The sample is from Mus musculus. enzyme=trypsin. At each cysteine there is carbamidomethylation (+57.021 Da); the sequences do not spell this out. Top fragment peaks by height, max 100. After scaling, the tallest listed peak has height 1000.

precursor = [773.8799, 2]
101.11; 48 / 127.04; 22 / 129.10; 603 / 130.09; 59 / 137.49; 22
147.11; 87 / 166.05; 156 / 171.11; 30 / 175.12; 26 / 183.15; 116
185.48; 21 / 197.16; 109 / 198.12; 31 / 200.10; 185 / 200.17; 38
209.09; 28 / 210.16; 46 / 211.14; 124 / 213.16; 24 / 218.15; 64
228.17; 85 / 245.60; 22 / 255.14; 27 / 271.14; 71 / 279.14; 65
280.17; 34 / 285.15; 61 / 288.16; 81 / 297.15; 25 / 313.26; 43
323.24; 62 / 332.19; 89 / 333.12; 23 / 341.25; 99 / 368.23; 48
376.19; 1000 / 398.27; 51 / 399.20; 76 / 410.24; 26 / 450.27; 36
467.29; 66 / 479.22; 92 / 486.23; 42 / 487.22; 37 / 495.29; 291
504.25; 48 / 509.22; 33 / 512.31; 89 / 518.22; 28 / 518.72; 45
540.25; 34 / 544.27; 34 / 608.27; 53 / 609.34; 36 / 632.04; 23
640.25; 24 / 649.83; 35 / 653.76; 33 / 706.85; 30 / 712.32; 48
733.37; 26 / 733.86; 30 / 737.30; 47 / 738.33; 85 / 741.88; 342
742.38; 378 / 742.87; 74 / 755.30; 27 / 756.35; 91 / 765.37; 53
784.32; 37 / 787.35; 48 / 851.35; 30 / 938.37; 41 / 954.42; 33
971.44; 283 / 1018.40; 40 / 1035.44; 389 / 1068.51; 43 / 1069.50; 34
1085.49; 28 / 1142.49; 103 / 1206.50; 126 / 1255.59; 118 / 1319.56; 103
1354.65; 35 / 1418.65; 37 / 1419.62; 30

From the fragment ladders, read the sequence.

Neutral mass 1545.745 Da (precursor m/z 773.8799, 2+).

Stepping through the y ions from the C-terminus, beginning from water plus a proton (19.018):
y1 147.11: +128.09 = K
y2 218.15: +71.04 = A
y3 332.19: +114.04 = N
y4 479.22: +147.03 = M(+15.99)
y5 608.27: +129.05 = E
y6 737.30: +129.03 = E
y7 851.35: +114.05 = N
y8 938.37: +87.02 = S
y9 1035.44: +97.07 = P
y11 1206.50: +171.06 = maybe G + N; order not shown
y12 1319.56: +113.06 = L/I
Intact peptide (MH+) less the final y ion: 227.19 = a stretch of undetermined residues

From the N-terminus, the b series, with one proton (1.007) as its origin:
b2 228.17: +227.16 = maybe K + V; order not shown
b3 341.25: +113.08 = L/I
b4 398.27: +57.02 = G
b5 512.31: +114.04 = N
b(n) 1068.51: +556.20 = a stretch of undetermined residues

Combined: [227.16 Da]LGNPSNEEM[+15.9949]NAK. These steps give only the mass of each gap. Mass does not tell L from I, so L stands for either.

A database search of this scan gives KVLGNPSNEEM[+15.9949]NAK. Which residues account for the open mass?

KV accounts for the 227.16 gap (calc. 227.163).
Calculated mass 1545.746 Da; observed 1545.745 Da.

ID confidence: 0.99
What each peak is:
| m/z | ion |
|---|---|
| 101.11 | a_1 |
| 129.10 | y_1-18 |
| 130.09 | y_1-17 |
| 147.11 | y_1 |
| 200.17 | a_2 |
| 210.16 | b_2-18 |
| 211.14 | b_2-17 |
| 218.15 | y_2 |
| 228.17 | b_2 |
| 285.15 | internal LGN |
| 313.26 | a_3 |
| 323.24 | b_3-18 |
| 332.19 | y_3 |
| 333.12 | internal M[+15.9949]NA |
| 341.25 | b_3 |
| 398.27 | b_4 |
| 479.22 | y_4 |
| 495.29 | b_5-17 |
| 509.22 | y_9-18^2+ |
| 512.31 | b_5 |
| 518.22 | y_9^2+ |
| 544.27 | y_5-64 |
| 608.27 | y_5 |
| 737.30 | y_6 |
| 741.88 | p-64^2+ |
| 742.38 | p-64^2+ isotope |
| 765.37 | p-17^2+ |
| 787.35 | y_7-64 |
| 851.35 | y_7 |
| 938.37 | y_8 |
| 1018.40 | y_9-17 |
| 1035.44 | y_9 |
| 1068.51 | b_10 |
| 1142.49 | y_11-64 |
| 1206.50 | y_11 |
| 1255.59 | y_12-64 |
| 1319.56 | y_12 |
| 1354.65 | y_13-64 |
| 1418.65 | y_13 |